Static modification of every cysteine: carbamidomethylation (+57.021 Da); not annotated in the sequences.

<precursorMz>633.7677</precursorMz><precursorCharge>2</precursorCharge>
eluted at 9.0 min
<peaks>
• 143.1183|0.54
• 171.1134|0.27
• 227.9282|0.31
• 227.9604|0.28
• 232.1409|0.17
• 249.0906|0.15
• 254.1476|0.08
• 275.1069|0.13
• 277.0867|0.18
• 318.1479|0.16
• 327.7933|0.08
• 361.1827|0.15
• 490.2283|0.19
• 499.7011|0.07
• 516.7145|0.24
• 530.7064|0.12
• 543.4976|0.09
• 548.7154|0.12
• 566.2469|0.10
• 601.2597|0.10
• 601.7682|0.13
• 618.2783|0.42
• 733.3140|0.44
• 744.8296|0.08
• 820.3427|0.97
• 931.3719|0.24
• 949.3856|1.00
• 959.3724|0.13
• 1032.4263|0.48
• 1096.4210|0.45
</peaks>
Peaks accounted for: 232.1409 y2; 361.1827 y3; 490.2283 y4; 618.2783 y5; 733.3140 y6; 820.3427 y7; 949.3856 y8; 1096.4210 y9; 548.7154 y9^2; 171.1134 b2; 318.1479 b3; 601.2597 y5-NH3; 931.3719 y8-H2O; 1032.4263 y9-CH4SO; 516.7145 y9-CH4SO^2; 254.1476 b3-CH4SO; 143.1183 a2; 601.7682 parent-CH4SO^2; 249.0906 int. M(+15.99)E-CO; 277.0867 int. M(+15.99)E
Best match: AVM(+15.99)ESDQEQ(+0.98)GR
Conf.: firm, 99%
Mods: oxidation on M3 and deamidation on Q9; Elemental formula: C48H79N15O23S; Calculated monoisotopic mass: 1265.5194 Da; Bond coverage: 8 of 10; Neutral mass: 1265.521 Da

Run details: Species in the dataset: Mus musculus and Heterocephalus glaber. The sample: extract: in-gel tryptic digest. Digested with trypsin. Note that the data were acquired on Orbitrap Exploris 480 with HCD fragmentation.